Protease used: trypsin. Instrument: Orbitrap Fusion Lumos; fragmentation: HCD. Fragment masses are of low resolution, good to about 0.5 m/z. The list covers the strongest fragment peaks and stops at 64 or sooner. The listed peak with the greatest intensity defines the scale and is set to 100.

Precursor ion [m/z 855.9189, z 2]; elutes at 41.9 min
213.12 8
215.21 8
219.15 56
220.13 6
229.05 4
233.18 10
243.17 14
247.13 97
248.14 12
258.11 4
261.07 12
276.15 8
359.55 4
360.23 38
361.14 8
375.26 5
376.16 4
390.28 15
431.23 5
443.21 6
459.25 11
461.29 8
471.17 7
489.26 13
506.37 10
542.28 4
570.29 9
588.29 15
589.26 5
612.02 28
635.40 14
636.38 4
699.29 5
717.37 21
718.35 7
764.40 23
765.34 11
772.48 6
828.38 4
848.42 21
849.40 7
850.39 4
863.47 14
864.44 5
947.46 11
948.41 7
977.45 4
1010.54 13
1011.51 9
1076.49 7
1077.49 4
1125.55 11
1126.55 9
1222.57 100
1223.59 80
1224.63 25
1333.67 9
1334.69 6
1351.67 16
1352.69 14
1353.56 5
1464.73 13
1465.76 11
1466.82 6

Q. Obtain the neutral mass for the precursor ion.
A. In daltons, 1709.823, from (m/z − 1.00728) × 2.

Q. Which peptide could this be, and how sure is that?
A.
1. VFLEPDFVEEMVEK, 0.99

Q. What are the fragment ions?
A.
219.15	a2
229.05	b2-H2O
247.13	b2
258.11	y2-H2O
276.15	y2
360.23	b3
361.14	b3 M+1
375.26	y3
461.29	a4
471.17	b4-H2O
489.26	b4
506.37	y4
612.02	y10^2+
635.40	y5
636.38	y5 M+1
764.40	y6
765.34	y6 M+1
848.42	b7
849.40	b7 M+1
863.47	y7
864.44	y7 M+1
947.46	b8
948.41	b8 M+1
1010.54	y8
1011.51	y8 M+1
1076.49	b9
1077.49	b9 M+1
1125.55	y9
1126.55	y9 M+1
1222.57	y10
1223.59	y10 M+1
1333.67	y11-H2O
1351.67	y11
1352.69	y11 M+1
1464.73	y12
1465.76	y12 M+1

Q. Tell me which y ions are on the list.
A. y2, y3, y4, y5, y6, y7, y8, y9, y10, y11 and y12.

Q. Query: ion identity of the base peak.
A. The m/z 1222.57 peak is y10, meaning the last 10 residues (PDFVEEMVEK), charge 1+.

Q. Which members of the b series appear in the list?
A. b2, b3, b4, b7, b8 and b9.